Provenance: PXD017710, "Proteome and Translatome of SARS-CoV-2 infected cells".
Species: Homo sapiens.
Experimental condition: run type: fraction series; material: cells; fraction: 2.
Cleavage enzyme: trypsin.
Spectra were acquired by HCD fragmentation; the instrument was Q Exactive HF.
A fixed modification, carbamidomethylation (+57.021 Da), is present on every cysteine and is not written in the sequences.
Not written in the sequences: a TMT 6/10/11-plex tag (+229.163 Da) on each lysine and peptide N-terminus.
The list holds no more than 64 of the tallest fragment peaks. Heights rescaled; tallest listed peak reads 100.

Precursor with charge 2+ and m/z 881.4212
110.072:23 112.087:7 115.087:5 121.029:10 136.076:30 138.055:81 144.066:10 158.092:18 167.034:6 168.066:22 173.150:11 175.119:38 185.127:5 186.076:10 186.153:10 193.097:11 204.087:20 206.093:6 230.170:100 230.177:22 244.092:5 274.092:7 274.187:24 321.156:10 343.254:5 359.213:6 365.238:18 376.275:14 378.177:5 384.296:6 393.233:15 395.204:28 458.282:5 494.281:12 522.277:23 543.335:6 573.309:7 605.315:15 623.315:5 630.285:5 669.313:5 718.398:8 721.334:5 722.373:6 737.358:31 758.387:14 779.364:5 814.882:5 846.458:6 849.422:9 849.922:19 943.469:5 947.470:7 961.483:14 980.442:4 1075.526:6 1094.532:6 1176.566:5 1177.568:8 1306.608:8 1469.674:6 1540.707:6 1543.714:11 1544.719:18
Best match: YEM[Oxidation]LQDNVEGYR, probability 99%
Modifications: oxidation on M3 | Chemical formula: C73[13C]4H117N18[15N]O26S | Theoretical neutral mass: 1760.8242 Da | Intensity explained: 49% | Bond coverage: 8 of 11 | Source protein: Nucleoprotein TPR (TPR, P12270) | Residues: 725-736 | Order taken from the database: Q5-D6, V8-E9, G10-Y11
Peaks accounted for:
110.072 23 none
112.087 7 R-NH3 immonium
115.087 5 none
121.029 10 none
136.076 30 Y immonium
138.055 81 none
144.066 10 none
158.092 18 y1-NH3
167.034 6 none
168.066 22 none
173.150 11 none
175.119 38 y1
185.127 5 none
186.076 10 none
186.153 10 none
193.097 11 none
204.087 20 none
206.093 6 none
230.170 100 intact tag
230.177 22 none
244.092 5 none
274.092 7 none
274.187 24 none
321.156 10 y2-NH3
343.254 5 none
359.213 6 none
365.238 18 a1
376.275 14 none
378.177 5 y3-NH3
384.296 6 none
393.233 15 b1
395.204 28 y3
458.282 5 none
494.281 12 a2
522.277 23 b2
543.335 6 none
573.309 7 none
605.315 15 b3-CH4SO
623.315 5 y5
630.285 5 none
669.313 5 b3
718.398 8 b4-CH4SO
721.334 5 none
722.373 6 none
737.358 31 y6
758.387 14 none
779.364 5 none
814.882 5 none
846.458 6 b5-CH4SO
849.422 9 parent-CH4SO²⁺
849.922 19 parent-CH4SO²⁺ 13C
943.469 5 none
947.470 7 none
961.483 14 b6-CH4SO
980.442 4 y8
1075.526 6 y9-H2O
1094.532 6 none
1176.566 5 y10-CH4SO
1177.568 8 none
1306.608 8 none
1469.674 6 none
1540.707 6 none
1543.714 11 none
1544.719 18 none